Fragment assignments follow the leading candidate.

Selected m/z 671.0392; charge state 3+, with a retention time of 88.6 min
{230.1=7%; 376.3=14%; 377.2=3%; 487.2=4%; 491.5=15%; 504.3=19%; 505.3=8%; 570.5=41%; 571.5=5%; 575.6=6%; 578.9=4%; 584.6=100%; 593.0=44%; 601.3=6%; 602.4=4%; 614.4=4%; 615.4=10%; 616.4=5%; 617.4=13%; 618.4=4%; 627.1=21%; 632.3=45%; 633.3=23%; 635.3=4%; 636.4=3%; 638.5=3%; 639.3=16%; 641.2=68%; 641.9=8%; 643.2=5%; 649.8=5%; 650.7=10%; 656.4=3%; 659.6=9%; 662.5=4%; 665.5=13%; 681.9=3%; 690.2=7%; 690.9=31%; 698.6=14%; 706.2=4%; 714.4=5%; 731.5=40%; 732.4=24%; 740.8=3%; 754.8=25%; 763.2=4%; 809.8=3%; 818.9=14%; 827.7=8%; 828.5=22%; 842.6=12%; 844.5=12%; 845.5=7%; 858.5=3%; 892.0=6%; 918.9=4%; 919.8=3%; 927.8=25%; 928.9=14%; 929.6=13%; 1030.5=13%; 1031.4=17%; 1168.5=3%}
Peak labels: 376.3 [y1 +K(tmt)] | 504.3 [y2 +Q] | 632.3 [y3 +Q] | 731.5 [y4 +V] | 844.5 [y5 +L] | 491.5 [y6²⁺ +H] | 601.3 [b3 +(tmt)-LEE] | 858.5 [b5 +AW] | 1030.5 [b7 +GD] | 584.6 [b8²⁺ +H] | 641.2 [b9²⁺ +L] | 690.9 [b10²⁺ +V] | 754.8 [b11²⁺ +Q] | 818.9 [b12²⁺ +Q] | 614.4 [y3-H2O] | 615.4 [y3-NH3] | 377.2 [y1 13C] | 505.3 [y2 13C] | 616.4 [y3-NH3 13C] | 633.3 [y3 13C] | 732.4 [y4 13C] | 845.5 [y5 13C]
Candidate: (tmt)-LEEAWGDHLVQQK(tmt)
Chance of being right: 0.99
Modified residues: a TMT 6/10/11-plex tag on the N-terminus and a TMT 6/10/11-plex tag on K13 | Elemental formula: C85[13C]8H145N21[15N]2O26 | Species: Homo sapiens

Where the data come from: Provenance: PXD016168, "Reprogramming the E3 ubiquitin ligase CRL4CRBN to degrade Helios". The specimen is from Homo sapiens. The protease used was trypsin. Acquisition details: instrument Orbitrap Fusion Lumos, fragmentation CID. Low-resolution MS/MS; allow 0.5 m/z on fragment masses.